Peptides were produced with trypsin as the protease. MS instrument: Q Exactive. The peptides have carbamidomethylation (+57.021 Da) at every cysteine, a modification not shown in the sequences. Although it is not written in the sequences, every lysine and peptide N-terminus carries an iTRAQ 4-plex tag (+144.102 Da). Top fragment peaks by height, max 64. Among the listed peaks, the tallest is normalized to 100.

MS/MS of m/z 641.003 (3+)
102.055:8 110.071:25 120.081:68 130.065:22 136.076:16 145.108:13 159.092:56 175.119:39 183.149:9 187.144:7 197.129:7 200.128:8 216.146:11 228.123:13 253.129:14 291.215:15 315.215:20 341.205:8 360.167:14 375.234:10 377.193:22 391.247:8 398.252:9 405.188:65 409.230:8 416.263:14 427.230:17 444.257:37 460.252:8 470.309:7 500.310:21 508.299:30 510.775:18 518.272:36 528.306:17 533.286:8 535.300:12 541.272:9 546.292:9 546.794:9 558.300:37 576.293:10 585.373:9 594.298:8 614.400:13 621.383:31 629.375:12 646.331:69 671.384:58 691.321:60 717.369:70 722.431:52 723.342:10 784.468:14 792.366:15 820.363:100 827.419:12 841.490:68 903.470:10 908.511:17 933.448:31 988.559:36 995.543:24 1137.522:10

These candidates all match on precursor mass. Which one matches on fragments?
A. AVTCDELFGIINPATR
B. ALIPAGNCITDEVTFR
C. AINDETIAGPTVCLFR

Option A. b and y ions with a match: 14 for A, 2 for B and 4 for C.

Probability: 99%
What each peak is:
imm. E 102.055
imm. F 120.081
whole tag 145.108
y1 175.119
b1 216.146
b2 315.215
b3-H2O 398.252
b3 416.263
y4-NH3 427.230
y4 444.257
y5-NH3 541.272
y5 558.300
b4 576.293
y6 671.384
b5 691.321
y7 784.468
a6 792.366
b6 820.363
y8 841.490
b7 933.448
y9 988.559